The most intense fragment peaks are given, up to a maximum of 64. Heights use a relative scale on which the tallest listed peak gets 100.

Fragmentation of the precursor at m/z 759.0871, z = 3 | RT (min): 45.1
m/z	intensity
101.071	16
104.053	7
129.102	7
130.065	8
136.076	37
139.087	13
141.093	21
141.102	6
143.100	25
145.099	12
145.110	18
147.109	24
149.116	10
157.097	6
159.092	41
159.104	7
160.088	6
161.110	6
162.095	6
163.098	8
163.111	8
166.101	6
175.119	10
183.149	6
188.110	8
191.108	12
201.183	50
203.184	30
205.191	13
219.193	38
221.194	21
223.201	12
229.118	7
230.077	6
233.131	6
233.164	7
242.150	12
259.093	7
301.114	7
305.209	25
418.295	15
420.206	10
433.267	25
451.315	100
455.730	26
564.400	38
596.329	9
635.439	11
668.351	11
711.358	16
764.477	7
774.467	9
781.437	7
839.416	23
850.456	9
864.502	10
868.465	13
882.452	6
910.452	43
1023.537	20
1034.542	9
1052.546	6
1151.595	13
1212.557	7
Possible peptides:
- (itraq8)-QYDQALQFIDNALK(itraq8), probability 99%
Theoretical neutral mass: 2274.2470 Da; Matched intensity: 39%; Bond coverage: 11 of 13; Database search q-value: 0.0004; Protein: Tetratricopeptide TPR_2 (MAE_53600, B0JYE4); Location: 217-230; Organism: Microcystis aeruginosa; Precursor neutral mass: 2274.239 Da
What each peak is: 101.071 -> imm Q, 136.076 -> imm Y, 301.114 -> int(DNA), 305.209 -> intact tag, 433.267 -> b1, 451.315 -> y1, 564.400 -> y2, 596.329 -> b2, 635.439 -> y3, 711.358 -> b3, 839.416 -> b4, 864.502 -> y5, 882.452 -> a5, 910.452 -> b5, 1023.537 -> b6, 1151.595 -> b7

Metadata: Sample origin: Microcystis aeruginosa. Recorded for this sample: strain: FACHB-905; material: cells; medium: BG-11 with varied phosphorus; time: 7 days; mixed conditions: phosphorus 5.4 mg/L (2 replicates), 0.054 mg/L (3 replicates), 0 mg/L (3 replicates); fraction: SCX fraction 5. Digestion of the proteins employed trypsin. The measurements used Q Exactive HF as the mass spectrometer and HCD for fragmentation.